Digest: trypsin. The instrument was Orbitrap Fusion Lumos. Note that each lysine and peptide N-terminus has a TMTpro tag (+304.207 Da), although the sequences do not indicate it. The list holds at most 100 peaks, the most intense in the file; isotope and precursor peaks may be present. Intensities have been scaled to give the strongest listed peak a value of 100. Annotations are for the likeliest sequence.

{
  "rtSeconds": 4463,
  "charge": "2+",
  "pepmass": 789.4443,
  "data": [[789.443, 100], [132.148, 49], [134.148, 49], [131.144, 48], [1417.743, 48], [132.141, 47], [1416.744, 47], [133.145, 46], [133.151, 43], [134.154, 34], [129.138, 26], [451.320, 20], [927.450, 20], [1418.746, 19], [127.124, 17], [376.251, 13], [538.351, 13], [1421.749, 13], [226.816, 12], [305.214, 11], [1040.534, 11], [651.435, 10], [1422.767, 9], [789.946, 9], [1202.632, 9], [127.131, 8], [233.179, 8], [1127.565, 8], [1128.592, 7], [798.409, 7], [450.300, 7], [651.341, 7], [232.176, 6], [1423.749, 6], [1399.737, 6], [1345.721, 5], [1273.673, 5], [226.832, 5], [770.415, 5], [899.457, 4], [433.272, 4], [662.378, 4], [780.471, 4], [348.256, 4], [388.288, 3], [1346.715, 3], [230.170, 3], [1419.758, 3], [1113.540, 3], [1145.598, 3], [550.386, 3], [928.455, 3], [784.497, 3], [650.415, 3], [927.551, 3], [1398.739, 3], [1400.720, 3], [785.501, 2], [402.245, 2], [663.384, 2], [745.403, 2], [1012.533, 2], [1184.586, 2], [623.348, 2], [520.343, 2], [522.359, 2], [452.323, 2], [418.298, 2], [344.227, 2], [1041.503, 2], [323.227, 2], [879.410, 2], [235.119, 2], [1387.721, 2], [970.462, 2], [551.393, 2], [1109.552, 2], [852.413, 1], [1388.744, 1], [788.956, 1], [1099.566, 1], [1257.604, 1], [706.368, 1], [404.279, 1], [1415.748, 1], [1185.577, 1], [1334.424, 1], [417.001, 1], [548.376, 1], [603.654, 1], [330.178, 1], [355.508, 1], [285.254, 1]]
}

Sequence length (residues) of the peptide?
Peptide length = 8 residues.

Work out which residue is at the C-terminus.
K, lysine.

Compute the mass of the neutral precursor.
1576.874 Da, calculated as (m/z − 1.00728) × 2.

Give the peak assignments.
789.44: precursor(2+) | 132.15: reporter | 134.15: reporter | 131.14: reporter | 132.14: reporter | 133.15: reporter | 133.15: reporter | 134.15: reporter | 129.14: reporter | 451.32: y1 | 927.45: b5 | 127.12: reporter | 376.25: b1 | 538.35: y2 | 305.21: intact tag | 1040.53: b6 | 651.44: y3 | 789.95: precursor(2+) 13C | 1202.63: y7 | 127.13: reporter | 1127.57: b7 | 1128.59: y6-NH3 | 798.41: b4 | 651.34: b3 | 770.42: a4 | 899.46: a5 | 433.27: b2 | 780.47: y4 | 348.26: a1 | 928.46: b5 13C | 927.55: y5 | 1012.53: a6 | 623.35: a3 | 520.34: y2-H2O | 452.32: y1 13C | 1109.55: b7-H2O | 1099.57: a7

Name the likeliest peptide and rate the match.
AGW(+31.99)FELSK [0.90]

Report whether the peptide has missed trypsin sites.
No.